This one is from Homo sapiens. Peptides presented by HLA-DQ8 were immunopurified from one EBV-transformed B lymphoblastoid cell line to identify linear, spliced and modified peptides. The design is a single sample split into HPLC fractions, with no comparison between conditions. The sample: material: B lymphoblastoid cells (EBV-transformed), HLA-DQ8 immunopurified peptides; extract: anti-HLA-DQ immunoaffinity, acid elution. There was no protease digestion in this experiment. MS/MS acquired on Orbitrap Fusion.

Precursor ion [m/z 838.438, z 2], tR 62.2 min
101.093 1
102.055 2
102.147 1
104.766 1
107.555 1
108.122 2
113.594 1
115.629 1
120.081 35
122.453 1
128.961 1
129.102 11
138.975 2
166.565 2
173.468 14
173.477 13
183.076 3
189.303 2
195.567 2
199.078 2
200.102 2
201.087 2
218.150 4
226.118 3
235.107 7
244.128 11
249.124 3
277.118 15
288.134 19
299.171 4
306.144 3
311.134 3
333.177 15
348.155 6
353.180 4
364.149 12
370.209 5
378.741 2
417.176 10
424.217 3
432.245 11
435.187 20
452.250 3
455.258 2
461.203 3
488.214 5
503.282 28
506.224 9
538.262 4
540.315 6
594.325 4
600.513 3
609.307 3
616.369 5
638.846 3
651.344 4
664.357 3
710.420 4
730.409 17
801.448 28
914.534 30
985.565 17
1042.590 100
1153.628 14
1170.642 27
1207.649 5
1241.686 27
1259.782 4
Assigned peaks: y2 218.15, y3 333.18, y4 432.25, y5 503.28, y6 616.37, y7 730.41, y8 801.45, y9 914.53, y10 985.57, y11 1042.59, y12 1170.64, y13 1241.69, b3 306.14, b4 435.19, b5 506.22, y12-17 1153.63, b3-18 288.13, b4-18 417.18, b5-18 488.21, EA-18 internal 183.08, AQ internal 200.10, EA internal 201.09, SF internal 235.11, DK internal 244.13, FE-28 internal 249.12, FE internal 277.12, LAN internal 299.17, FEA internal 348.16, SFE internal 364.15, QGAL internal 370.21, Imm-E 102.06, Imm-F 120.08
Proposed peptides:
1. ASFEAQGALANIAVDKA, confident, 99%
Chemical formula: C73H118N20O25; Calculated monoisotopic mass: 1674.8577 Da; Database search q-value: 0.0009